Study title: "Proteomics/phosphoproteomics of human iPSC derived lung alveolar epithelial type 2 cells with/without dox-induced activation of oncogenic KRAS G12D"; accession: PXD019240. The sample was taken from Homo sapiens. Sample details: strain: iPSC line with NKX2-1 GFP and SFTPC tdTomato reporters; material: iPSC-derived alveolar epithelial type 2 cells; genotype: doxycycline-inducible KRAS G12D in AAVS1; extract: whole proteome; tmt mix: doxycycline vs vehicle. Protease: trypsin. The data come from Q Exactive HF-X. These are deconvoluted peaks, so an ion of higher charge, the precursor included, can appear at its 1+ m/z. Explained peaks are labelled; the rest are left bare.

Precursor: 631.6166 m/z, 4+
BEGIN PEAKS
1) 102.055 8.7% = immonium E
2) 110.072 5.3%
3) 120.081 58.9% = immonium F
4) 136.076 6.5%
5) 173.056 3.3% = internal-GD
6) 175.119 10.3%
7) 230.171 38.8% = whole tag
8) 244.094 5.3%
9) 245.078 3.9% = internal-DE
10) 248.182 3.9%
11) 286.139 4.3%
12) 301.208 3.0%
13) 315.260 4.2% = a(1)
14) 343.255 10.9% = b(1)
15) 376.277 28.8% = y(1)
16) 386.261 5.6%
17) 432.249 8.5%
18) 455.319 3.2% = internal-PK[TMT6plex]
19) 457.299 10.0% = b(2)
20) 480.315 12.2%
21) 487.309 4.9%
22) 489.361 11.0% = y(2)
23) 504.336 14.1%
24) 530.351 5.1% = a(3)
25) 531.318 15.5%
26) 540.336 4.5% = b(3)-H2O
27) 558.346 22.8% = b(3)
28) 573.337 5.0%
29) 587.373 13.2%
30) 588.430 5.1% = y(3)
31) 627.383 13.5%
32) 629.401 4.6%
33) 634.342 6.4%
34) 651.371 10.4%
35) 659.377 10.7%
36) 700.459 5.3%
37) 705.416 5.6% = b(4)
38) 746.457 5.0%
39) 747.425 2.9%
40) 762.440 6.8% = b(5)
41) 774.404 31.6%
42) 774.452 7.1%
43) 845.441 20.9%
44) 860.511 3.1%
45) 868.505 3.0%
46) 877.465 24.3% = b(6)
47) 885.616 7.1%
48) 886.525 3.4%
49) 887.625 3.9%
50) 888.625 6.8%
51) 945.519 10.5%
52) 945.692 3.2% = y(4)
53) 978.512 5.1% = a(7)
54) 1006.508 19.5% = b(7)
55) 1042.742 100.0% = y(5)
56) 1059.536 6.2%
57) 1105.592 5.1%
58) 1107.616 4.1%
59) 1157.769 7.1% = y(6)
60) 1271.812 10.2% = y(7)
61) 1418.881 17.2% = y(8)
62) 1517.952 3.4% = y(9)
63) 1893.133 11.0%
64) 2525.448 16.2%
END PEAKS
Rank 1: [TMT6plex]-LNTFGDEVFNDPK[TMT6plex]VLK[TMT6plex]
Estimated confidence: confident, 99%
Calculated mass: 2522.4353 Da; Error: +0.8 ppm; Share of listed intensity explained: 57%; Bond coverage: 15 of 15; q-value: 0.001; From protein: Laminin subunit gamma-1 (LAMC1, P11047); Organism: Homo sapiens; Order taken from the database: none